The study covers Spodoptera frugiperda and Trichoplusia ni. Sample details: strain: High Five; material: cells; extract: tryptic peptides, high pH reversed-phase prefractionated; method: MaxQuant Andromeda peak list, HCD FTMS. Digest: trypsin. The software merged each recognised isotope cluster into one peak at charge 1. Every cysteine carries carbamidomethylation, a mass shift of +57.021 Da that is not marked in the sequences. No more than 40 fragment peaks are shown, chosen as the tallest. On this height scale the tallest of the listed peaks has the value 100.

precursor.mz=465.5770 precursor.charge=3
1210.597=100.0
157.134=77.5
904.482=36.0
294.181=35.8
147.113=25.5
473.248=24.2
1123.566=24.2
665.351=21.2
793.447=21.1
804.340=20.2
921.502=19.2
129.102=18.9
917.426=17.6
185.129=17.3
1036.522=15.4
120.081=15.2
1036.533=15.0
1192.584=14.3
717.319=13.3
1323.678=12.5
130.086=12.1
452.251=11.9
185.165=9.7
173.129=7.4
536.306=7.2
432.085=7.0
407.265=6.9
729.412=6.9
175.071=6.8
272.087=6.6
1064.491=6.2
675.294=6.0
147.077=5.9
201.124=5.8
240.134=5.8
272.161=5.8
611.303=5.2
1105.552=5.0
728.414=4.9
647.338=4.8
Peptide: ALSSDQKEEIFK
P(correct): 99%
Chemical formula: C61H99N15O22
Mass error: +0.2 ppm
Intensity explained: 78%
Bond coverage: 11 of 11
Order not fixed by the main ion series: none
Peak labels: 120.081 is immonium F | 129.102 is y1-H2O | 130.086 is y1-NH3 | 147.077 is internal SS-CO | 147.113 is y1 | 157.134 is a2 | 173.129 is internal LS-CO | 175.071 is internal SS | 185.129 is b2 | 201.124 is internal LS | 272.161 is b3 | 294.181 is y2 | 407.265 is y3 | 452.251 is y7-H2O^2 | 536.306 is y4 | 647.338 is y5-H2O | 665.351 is y5 | 793.447 is y6 | 904.482 is y7-NH3 | 921.502 is y7 | 1036.533 is y8 | 1105.552 is y9-H2O | 1123.566 is y9 | 1192.584 is y10-H2O | 1210.597 is y10 | 1323.678 is y11